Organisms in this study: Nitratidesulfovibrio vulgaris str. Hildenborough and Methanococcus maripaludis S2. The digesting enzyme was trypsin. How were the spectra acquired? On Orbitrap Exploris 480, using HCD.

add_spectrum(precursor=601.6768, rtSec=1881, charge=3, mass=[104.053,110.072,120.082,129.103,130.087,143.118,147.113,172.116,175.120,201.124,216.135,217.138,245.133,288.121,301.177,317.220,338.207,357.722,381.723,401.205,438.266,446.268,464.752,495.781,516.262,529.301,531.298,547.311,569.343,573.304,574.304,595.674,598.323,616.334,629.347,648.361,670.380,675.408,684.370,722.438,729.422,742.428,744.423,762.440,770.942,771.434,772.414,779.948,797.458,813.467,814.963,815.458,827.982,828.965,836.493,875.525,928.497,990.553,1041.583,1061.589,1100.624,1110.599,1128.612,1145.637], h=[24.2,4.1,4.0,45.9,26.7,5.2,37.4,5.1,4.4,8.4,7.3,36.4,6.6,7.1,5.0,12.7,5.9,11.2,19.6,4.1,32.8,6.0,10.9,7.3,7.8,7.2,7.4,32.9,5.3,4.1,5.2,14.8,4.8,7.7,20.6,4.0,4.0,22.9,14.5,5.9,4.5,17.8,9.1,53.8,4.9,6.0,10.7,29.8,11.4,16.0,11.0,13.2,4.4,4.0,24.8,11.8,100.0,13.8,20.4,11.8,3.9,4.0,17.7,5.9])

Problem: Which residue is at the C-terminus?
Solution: K, lysine.

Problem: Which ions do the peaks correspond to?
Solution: y1 +K (147.113), y3 +GI (317.220), y4 +E (446.268), y5 +T (547.311), y6 +K (675.408), y6++ (338.207), y7 +S (762.440), y7++ (381.723), y8 +L (875.525), y8++ (438.266), y9 +D (990.553), y9++ (495.781), y10 +A (1061.589), y10++ (531.298), y13++ +RIL (722.438), y14++ +D (779.948), y15++ +I (836.493), b2 +MI (245.133), b4 +DR (516.262), b5 +I (629.347), b6 +L (742.428), b7 +A (813.467), b8 +D (928.497), b8++ (464.752), b9 +L (1041.583), b10 +S (1128.612), b14++ (772.414), b15++ +I (828.965), y1-H2O (129.103), y1-NH3 (130.087), y5-H2O (529.301), y7-H2O (744.423), y14-H2O++ (770.942), y14-NH3++ (771.434), y15-NH3++ (827.982), b10-H2O (1110.599), b12-H2O++ (670.380), a2 (217.138), a10 (1100.624), parent-H2O+++ (595.674), internal-LS (201.124), internal-SK (216.135), internal-TEG (288.121), internal-TEGI (401.205), Imm-M (104.053)

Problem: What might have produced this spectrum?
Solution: MIDRILADLSKTEGIK
Reliability: confident, 99%

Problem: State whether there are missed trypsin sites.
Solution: The missed-cleavage count is 2, with no cut after R4 and K11.

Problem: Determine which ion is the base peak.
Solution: At m/z 928.497: b8, corresponding to the first 8 residues (MIDRILAD), charge 1+.

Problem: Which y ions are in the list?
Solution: y1, y3, y4, y5, y6, y7, y8, y9, y10, y13, y14 and y15.